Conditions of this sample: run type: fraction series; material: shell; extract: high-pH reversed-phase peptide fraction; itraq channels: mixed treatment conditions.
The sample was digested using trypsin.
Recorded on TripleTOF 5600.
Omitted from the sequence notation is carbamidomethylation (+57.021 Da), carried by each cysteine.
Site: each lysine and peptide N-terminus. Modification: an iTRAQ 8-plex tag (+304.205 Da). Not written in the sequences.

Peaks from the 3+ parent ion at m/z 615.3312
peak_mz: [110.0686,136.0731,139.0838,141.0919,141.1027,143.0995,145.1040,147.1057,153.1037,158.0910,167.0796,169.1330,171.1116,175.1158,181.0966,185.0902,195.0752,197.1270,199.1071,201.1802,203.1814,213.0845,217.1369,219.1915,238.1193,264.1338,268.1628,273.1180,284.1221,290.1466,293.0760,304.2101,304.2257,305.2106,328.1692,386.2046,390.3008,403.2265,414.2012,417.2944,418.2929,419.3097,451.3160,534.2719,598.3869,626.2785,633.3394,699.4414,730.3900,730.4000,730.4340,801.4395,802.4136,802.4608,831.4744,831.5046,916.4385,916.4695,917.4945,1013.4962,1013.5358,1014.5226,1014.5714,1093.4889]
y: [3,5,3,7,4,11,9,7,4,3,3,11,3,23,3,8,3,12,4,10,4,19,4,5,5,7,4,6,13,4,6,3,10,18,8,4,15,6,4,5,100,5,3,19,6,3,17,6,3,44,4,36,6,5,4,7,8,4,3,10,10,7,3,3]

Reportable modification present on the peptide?
No modifications to list.

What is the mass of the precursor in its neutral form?
1842.972 Da, i.e. (m/z − 1.00728) × 3.

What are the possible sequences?
LPTTNPDAPVMLDR [confident]

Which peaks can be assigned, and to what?
418.2929,b1
801.4395,y7
175.1158,y1
534.2719,y4
213.0845,internal PD
305.2106,whole tag
633.3394,y5
390.3008,a1
284.1221,internal PDA
197.1270,internal PV
169.1330,internal PV-CO
1013.4962,y9
185.0902,internal PD-CO
328.1692,internal PVM
273.1180,y2-NH3
598.3869,b3-H2O
699.4414,b4-H2O
403.2265,y3
916.4695,y8
199.1071,internal PT
290.1466,y2
268.1628,internal APV
831.4744,b5
386.2046,y3-NH3
730.3900,y6
626.2785,internal PTTNPD
158.0910,y1-NH3
171.1116,internal PT-CO
181.0966,internal PT-H2O

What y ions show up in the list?
y1, y2, y3, y4, y5, y6, y7, y8 and y9.

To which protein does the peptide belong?
caffeate O-methyltransferase (Ahy_A10g048910, A0A445B683), residues 66 to 79 (shared; other genes: 1).

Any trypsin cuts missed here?
No missed cleavages.

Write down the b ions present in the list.
b1 and b5.